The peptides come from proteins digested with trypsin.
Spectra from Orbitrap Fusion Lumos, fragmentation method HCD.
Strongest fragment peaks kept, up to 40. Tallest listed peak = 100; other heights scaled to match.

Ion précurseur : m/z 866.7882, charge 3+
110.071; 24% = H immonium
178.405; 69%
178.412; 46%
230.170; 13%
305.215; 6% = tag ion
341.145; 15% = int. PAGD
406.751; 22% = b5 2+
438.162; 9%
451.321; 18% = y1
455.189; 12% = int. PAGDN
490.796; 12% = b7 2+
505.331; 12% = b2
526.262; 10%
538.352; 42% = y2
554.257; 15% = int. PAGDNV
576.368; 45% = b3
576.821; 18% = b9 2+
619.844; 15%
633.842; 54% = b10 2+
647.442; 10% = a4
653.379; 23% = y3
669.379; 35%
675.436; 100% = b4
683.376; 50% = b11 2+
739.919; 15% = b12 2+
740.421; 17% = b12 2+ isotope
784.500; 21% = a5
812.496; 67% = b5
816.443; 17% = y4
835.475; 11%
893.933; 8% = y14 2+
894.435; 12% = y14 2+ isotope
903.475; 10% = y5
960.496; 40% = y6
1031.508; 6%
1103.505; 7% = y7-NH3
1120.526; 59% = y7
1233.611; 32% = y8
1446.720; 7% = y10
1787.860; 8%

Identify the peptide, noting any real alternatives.
- (tmtpro)-SLAVHPAGDNVIC(cam)GSYDSK(tmtpro) (firm, 99%)